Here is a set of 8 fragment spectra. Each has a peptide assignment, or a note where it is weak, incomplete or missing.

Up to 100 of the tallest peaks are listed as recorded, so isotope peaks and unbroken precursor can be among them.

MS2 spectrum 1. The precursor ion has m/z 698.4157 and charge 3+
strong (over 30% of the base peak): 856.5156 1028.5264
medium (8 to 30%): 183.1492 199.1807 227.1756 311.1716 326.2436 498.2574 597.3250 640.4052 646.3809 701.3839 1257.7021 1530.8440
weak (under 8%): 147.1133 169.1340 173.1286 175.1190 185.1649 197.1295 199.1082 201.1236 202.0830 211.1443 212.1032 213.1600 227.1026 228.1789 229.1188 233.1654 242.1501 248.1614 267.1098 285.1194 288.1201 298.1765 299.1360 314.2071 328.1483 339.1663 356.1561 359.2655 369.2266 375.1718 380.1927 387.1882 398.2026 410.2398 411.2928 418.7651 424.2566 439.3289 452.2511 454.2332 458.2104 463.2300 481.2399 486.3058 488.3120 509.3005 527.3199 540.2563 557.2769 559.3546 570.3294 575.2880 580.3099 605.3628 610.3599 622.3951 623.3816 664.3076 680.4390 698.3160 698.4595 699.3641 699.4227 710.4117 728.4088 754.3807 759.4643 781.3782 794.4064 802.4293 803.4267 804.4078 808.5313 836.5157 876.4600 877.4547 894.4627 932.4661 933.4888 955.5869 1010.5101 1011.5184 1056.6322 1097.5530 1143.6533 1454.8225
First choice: ILVISNPVNSTVPISAEVLK
P(correct): 99%
PTMs: none | Explained intensity: 59% | Cleavages seen: 15 of 19 | Organism: Sordaria macrospora | Termini: one end was not made by the enzyme
Peak identities:
y1 147.1133
y3 359.2655
y4 488.3120
y5 559.3546
y6 646.3809
y7 759.4643
y8 856.5156
y9 955.5869
y10 1056.6322
y11 1143.6533
y12 1257.7021
b2 227.1756
b3 326.2436
b4 439.3289
b6 640.4052
b8 836.5157
b6-H2O 622.3951
b6-NH3 623.3816
a2 199.1807
a8 808.5313
PV-CO internal 169.1340
IS-CO internal 173.1286
PI-CO internal 183.1492
LV-CO internal 185.1649
PV internal 197.1295
IS internal 201.1236
SN internal 202.0830
PI internal 211.1443
NP internal 212.1032
LV internal 213.1600
EV internal 229.1188
SAE internal 288.1201
TVP internal 298.1765
SNP internal 299.1360
NPV internal 311.1716
SAEV internal 387.1882
SNPV internal 398.2026
PISAE internal 498.2574
PISAEV internal 597.3250
b2+i 228.1789

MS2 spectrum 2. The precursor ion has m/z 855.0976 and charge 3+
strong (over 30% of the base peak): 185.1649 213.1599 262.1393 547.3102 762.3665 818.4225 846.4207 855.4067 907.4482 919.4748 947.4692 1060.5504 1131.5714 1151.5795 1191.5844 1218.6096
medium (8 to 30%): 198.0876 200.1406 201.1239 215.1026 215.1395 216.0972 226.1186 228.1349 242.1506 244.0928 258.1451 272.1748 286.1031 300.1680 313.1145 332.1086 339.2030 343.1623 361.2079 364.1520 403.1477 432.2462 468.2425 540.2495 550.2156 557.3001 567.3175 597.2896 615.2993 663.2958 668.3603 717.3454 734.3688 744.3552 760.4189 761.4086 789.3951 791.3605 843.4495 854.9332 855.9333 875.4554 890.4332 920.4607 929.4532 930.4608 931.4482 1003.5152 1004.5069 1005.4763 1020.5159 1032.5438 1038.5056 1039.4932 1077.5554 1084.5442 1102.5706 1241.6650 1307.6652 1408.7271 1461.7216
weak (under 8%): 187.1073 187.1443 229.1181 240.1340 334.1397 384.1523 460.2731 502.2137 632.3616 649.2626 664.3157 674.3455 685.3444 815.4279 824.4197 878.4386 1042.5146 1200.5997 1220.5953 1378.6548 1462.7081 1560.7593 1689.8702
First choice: IVTDDAFLQVDQSALT(+27.99)GESLAVDK
P(correct): 65%
Also possible: IVTDDAFLQVDQSALTGES(+27.99)LAVDK (confidence 10%)
Peak identities (first sequence):
y2 262.1393
y3 361.2079
y4 432.2462
y6 632.3616
y7 761.4086
y8 818.4225
y9 947.4692
y10 1060.5504
y11 1131.5714
y12 1218.6096
y14 1461.7216
y15 1560.7593
b2 213.1599
b6 615.2993
b7 762.3665
b8 875.4554
b9 1003.5152
b10 1102.5706
y9-H2O 929.4532
y11-H2O(2+) 557.3001
b6-H2O 597.2896
b7-H2O 744.3552
b11-NH3 1200.5997
a2 185.1649
a7 734.3688
TDD internal 332.1086
DAF internal 334.1397
QVD internal 343.1623
TDDA internal 403.1477

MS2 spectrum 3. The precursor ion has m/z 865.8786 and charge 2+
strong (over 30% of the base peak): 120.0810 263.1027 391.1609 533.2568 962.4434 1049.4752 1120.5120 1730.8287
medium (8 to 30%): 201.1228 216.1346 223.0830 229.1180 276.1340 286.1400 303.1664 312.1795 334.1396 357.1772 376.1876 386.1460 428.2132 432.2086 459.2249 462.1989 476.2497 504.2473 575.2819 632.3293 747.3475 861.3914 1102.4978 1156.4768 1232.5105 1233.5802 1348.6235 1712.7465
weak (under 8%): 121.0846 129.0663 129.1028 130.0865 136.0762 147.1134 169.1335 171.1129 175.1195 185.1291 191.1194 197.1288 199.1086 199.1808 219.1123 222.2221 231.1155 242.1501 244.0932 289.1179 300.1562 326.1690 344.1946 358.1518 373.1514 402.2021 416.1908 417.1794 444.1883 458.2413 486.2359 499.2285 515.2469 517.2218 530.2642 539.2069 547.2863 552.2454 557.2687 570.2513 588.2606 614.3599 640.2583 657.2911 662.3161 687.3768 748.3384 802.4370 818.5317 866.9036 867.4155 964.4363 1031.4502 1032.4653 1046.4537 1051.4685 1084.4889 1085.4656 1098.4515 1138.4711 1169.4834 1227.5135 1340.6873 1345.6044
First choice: unknown

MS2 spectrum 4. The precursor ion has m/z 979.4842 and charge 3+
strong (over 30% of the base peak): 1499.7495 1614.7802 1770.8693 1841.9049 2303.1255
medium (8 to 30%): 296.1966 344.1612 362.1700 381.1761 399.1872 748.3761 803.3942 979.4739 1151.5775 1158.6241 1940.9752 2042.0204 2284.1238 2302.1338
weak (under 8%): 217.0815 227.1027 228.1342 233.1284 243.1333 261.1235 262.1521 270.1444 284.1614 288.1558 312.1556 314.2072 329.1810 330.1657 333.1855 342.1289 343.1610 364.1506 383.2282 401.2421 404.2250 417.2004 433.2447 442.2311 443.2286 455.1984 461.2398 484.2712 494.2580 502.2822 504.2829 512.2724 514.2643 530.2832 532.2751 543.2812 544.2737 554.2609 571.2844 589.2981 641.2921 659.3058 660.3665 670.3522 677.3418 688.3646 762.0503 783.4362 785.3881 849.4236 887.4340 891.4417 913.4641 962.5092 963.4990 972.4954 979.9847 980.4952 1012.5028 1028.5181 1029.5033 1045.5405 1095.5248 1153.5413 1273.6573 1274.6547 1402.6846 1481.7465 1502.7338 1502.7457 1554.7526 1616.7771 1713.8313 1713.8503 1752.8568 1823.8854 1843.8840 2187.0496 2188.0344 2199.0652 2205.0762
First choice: LSLSEPYTVAGVDPEDLM(+57.02)LTAC(+57.02)LAASR
P(correct): 30%
Peak identities:
y2 262.1521
y3 333.1855
y4 404.2250
y6 677.3418
y7 748.3761
y8 849.4236
y9 962.5092
b3 314.2072
b4 401.2421
b5 530.2832
b8 891.4417
y6-H2O(2+) 330.1657
b3-H2O 296.1966
b4-H2O 383.2282
b5-H2O 512.2724
b9-H2O 972.4954

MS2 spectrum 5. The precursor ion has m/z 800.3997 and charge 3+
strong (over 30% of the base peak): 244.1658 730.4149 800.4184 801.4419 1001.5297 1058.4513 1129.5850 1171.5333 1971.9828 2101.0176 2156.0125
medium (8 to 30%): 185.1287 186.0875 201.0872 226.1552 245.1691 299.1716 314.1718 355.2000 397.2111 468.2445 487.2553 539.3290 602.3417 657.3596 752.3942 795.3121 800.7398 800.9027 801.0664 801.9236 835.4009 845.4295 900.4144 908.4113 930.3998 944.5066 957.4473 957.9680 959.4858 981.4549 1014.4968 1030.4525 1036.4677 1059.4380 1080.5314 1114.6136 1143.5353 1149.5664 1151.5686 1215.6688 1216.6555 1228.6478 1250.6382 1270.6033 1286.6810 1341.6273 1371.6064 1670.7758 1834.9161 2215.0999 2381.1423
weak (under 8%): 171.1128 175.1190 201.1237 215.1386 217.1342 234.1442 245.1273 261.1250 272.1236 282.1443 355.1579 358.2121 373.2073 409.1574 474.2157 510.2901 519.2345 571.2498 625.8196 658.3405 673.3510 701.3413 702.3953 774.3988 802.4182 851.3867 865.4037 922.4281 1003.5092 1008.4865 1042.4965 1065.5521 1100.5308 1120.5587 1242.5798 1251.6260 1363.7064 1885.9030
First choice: no peptide assigned

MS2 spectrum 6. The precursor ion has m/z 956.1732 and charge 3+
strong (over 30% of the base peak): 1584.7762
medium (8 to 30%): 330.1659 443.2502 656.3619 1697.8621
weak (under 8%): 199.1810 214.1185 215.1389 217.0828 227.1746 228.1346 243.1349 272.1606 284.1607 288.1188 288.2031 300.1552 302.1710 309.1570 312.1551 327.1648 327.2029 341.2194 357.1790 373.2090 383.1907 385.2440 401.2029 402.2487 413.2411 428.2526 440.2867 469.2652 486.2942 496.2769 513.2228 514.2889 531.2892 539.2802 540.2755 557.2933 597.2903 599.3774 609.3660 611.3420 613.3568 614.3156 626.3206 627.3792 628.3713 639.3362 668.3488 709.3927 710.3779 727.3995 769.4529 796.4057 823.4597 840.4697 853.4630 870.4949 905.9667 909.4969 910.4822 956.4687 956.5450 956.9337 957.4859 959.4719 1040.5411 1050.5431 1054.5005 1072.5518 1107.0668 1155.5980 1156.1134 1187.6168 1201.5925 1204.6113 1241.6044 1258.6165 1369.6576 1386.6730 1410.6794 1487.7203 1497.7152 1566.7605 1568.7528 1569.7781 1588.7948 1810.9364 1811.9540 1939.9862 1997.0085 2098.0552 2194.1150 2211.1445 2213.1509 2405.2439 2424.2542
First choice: (+27.99)-STLINVLTGELIPTQGEIYQHENIR
P(correct): 80%
Also possible: S(+27.99)TLINVLTGELIPTQGEIYQHENIR (confidence 5%)
Organism: Sordaria macrospora
Peak identities (first sequence):
y2 288.2031
y3 402.2487
y4 531.2892
y5 668.3488
y6 796.4057
y7 959.4719
y8 1072.5518
y9 1201.5925
y10 1258.6165
y11 1386.6730
y12 1487.7203
y13 1584.7762
y14 1697.8621
y15 1810.9364
y16 1939.9862
y17 1997.0085
y18 2098.0552
y19 2211.1445
y20(2+) 1155.5980
y21 2424.2542
b2 217.0828
b3 330.1659
b4 443.2502
b5 557.2933
b6 656.3619
b7 769.4529
b8 870.4949
y11-NH3 1369.6576
y13-H2O 1566.7605
y19-NH3 2194.1150
b3-H2O 312.1551
b5-H2O 539.2802
b6-NH3 639.3362
b8-NH3 853.4630
b9-H2O 909.4969
b9-NH3 910.4822
a3 302.1710
LI-CO internal 199.1810
NV internal 214.1185
TL internal 215.1389
LI internal 227.1746
IN internal 228.1346
EL internal 243.1349
LTG internal 272.1606
TGE internal 288.1188
GEL internal 300.1552
PTQ-H2O internal 309.1570
PTQ internal 327.1648
INV internal 327.2029
LIN internal 341.2194
ENI internal 357.1790
LTGE internal 401.2029
GELI internal 413.2411
NVLT internal 428.2526
LINV internal 440.2867
y15+i 1811.9540

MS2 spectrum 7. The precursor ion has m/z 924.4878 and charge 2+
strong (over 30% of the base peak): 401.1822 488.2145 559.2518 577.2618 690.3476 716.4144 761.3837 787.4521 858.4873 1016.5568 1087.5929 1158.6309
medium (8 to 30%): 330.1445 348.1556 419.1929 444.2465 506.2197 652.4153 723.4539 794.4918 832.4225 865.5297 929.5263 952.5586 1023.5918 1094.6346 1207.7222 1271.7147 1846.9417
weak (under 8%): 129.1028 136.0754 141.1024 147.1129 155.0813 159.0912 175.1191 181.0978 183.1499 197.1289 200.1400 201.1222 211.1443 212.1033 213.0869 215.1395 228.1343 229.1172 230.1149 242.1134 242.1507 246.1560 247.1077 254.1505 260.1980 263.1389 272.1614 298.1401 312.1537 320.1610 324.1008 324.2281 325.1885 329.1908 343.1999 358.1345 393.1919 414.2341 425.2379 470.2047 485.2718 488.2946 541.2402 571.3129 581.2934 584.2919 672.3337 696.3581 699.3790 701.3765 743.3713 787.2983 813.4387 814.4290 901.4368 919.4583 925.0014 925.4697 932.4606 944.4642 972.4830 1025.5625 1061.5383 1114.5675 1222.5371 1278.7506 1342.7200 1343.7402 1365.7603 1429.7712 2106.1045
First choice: (+27.99)-FATASALAASAAAPLLM(+15.99)AR
P(correct): 85%
PTMs: formylation on the N-terminus and oxidation on M17 | Explained intensity: 86% | Cleavages seen: 15 of 18 | Organism: Sordaria macrospora
Peak identities:
y1 175.1191
y2 246.1560
y3 393.1919
y6 716.4144
y7 787.4521
y8 858.4873
y9 929.5263
y10 1016.5568
y11 1087.5929
y12 1158.6309
y13 1271.7147
b2 247.1077
b3 348.1556
b4 419.1929
b5 506.2197
b6 577.2618
b7 690.3476
b8 761.3837
b9 832.4225
b10 919.4583
y3-CH4SO 329.1908
y6-CH4SO 652.4153
y7-CH4SO 723.4539
y8-CH4SO 794.4918
y9-CH4SO 865.5297
y10-CH4SO 952.5586
y11-CH4SO 1023.5918
y12-CH4SO 1094.6346
y13-CH4SO 1207.7222
y14-CH4SO 1278.7506
b3-H2O 330.1445
b4-H2O 401.1822
b5-H2O 488.2145
b6-H2O 559.2518
b7-H2O 672.3337
b8-H2O 743.3713
b10-H2O 901.4368
b11-H2O 972.4830
a3 320.1610
PL-CO internal 183.1499
PL internal 211.1443
ASA-H2O internal 212.1033
ASA internal 230.1149
SAL-H2O internal 254.1505
SAL internal 272.1614
PLL internal 324.2281
ASAL internal 343.1999

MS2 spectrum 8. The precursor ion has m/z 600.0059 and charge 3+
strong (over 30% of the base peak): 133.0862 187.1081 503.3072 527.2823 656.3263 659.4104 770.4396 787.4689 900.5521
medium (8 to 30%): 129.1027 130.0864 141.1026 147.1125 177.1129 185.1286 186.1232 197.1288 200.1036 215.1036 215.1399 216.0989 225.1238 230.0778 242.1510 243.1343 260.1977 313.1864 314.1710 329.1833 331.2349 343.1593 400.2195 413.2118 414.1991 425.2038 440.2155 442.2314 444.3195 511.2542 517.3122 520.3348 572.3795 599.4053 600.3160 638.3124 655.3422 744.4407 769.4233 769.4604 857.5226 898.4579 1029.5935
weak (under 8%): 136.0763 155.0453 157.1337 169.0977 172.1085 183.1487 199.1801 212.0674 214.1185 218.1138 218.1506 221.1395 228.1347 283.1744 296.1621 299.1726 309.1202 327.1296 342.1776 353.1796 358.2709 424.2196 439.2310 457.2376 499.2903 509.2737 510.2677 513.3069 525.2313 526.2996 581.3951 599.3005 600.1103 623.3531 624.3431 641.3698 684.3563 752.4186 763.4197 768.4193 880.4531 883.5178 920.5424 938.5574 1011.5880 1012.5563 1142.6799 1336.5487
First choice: N(+0.98)VQALEIELQSQLALK
P(correct): 98%
PTMs: deamidation on N1 | Explained intensity: 60% | Cleavages seen: 14 of 15 | Organism: Homo sapiens
Peak identities:
y1 147.1125
y2 260.1977
y3 331.2349
y4 444.3195
y5 572.3795
y6 659.4104
y7 787.4689
y8 900.5521
y9 1029.5935
y10 1142.6799
b2 215.1036
b3 343.1593
b4 414.1991
b5 527.2823
b6 656.3263
b8 898.4579
y1-H2O 129.1027
y1-NH3 130.0864
y7-H2O 769.4604
y7-NH3 770.4396
y9-H2O 1011.5880
b5-H2O 509.2737
b6-H2O 638.3124
a2 187.1081
a5 499.2903
AL-CO internal 157.1337
QA-CO internal 172.1085
AL internal 185.1286
QA internal 200.1036
LE-CO internal 215.1399
QS internal 216.0989
LE-H2O internal 225.1238
VQ internal 228.1347
LQ internal 242.1510
LE internal 243.1343
ALE-H2O internal 296.1621
VQA internal 299.1726
QAL internal 313.1864
ALE internal 314.1710
LQS internal 329.1833
SQLA internal 400.2195
QALE internal 442.2314

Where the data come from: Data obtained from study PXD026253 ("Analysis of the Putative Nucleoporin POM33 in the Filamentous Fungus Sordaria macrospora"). The biological material was derived from Sordaria macrospora. The protease here was trypsin. Acquired on Q Exactive HF. Fragments with a clear isotope pattern were recalculated as singly charged ions.